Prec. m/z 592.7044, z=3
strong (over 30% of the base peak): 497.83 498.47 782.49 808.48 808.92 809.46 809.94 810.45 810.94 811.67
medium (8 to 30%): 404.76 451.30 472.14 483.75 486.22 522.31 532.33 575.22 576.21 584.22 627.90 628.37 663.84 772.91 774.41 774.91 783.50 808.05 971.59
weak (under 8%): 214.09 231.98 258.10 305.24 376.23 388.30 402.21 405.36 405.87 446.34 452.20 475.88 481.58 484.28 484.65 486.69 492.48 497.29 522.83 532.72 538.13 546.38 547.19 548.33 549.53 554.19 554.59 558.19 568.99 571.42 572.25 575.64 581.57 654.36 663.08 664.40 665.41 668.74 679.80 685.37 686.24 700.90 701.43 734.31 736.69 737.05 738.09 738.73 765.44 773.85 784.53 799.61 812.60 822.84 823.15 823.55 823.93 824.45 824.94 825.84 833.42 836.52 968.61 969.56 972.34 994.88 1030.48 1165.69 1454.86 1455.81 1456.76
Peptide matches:
1. [+304.2071]-AK[+304.2071]WPYAK[+304.2071] (0.99)
Mods: a TMTpro tag on the N-terminus, a TMTpro tag on K2 and a TMTpro tag on K7; Chemical formula: C67[13C]21H137N13[15N]6O18; Calculated mass: 1775.0916 Da; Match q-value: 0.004; Neutral mass: 1775.091 Da; Residues the ladder does not order: none
Peak identities:
451.30 → y1
522.31 → y2
685.37 → y3
782.49 → y4
968.61 → y5
700.90 → y6^2+
376.23 → b1
808.48 → b2
404.76 → b2^2+
497.83 → b3^2+
546.38 → b4^2+
628.37 → b5^2+
663.84 → b6^2+
452.20 → y1 iso1
783.50 → y4 iso1
969.56 → y5 iso1

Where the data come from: Taxon: Streptomyces formicae. Sample details: material: whole-cell biomass; medium: SFM agar; time: 5 days growth. The peptides result from digestion with trypsin. Fragmentation by CID; spectra measured on Orbitrap Eclipse. Fragments were measured at unit resolution, so match them within 0.5 m/z.